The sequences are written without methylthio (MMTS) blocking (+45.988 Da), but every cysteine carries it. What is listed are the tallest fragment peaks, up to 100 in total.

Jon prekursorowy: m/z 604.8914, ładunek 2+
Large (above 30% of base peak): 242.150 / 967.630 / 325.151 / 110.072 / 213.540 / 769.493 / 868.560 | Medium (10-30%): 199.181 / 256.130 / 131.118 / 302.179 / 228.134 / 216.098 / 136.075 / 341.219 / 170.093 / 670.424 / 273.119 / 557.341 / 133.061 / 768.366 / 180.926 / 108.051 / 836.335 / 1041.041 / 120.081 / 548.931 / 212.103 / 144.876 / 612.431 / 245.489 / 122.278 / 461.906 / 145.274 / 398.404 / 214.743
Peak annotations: {"242.15": "b2", "341.22": "b3", "557.34": "y5", "670.42": "y6", "769.49": "y7", "868.56": "y8", "967.63": "y9"}
Sequences that fit:
1. IQVVVLSVPVR (0.99)
Mods: none | Elemental formula: C56H101N15O14 | Calculated mass: 1207.7652 Da | Explained intensity: 35% | Backbone bonds with an ion: 5 of 10 | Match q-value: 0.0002 | Source protein: Basement membrane-specific heparan sulfate proteoglycan core protein (Hspg2, B1B0C7) | Location: 2037-2047 | Protein's organism: Mus musculus | Neutral mass: 1207.768 Da | Stretches of unproven order: I1-Q2, S7-R11

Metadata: Derived from Mus musculus. The sample: strain: C57BL/6; material: pancreas; health: normal; extract: extracellular matrix proteins. The peptides come from proteins digested with trypsin. Instrument = Q Exactive HF-X.